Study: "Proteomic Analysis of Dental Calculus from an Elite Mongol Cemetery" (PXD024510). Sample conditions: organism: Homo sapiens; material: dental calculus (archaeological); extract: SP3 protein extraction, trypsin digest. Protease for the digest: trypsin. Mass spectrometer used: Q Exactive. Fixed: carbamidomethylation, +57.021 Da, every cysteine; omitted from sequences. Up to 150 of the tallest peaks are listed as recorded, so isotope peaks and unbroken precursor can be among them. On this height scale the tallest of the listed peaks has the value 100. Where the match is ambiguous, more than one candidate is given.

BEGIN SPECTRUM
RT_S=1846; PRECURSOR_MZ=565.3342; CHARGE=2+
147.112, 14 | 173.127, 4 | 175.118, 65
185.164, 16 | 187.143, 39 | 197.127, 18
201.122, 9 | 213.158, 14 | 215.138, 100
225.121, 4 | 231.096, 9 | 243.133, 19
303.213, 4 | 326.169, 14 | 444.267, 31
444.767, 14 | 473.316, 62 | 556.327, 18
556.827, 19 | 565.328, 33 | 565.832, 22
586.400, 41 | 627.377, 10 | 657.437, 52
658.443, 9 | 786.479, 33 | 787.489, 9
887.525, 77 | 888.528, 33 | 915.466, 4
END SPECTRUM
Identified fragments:
- 175.118: y1
- 303.213: y2
- 473.316: y4
- 586.400: y5
- 657.437: y6
- 786.479: y7
- 887.525: y8
- 444.267: y8^2
- 243.133: b2
- 225.121: b2-H2O
- 326.169: b3-H2O
- 215.138: a2
- 556.327: p-H2O^2
- 565.328: p^2
- 231.096: internal TE
- 444.767: y8^2 M+1
- 556.827: p-H2O^2 M+1
- 565.832: p^2 M+1
- 658.443: y6 M+1
- 787.489: y7 M+1
- 888.528: y8 M+1
Suggested sequence: ELTEALGIKR [high, 99%]
Modified residues: none; Elemental formula: C49H88N14O16; Mass error: +3.2 ppm; Explained intensity: 84%; Backbone bonds with an ion: 7 of 9; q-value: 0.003; Residues the ladder does not order: E1-L2, G7-I8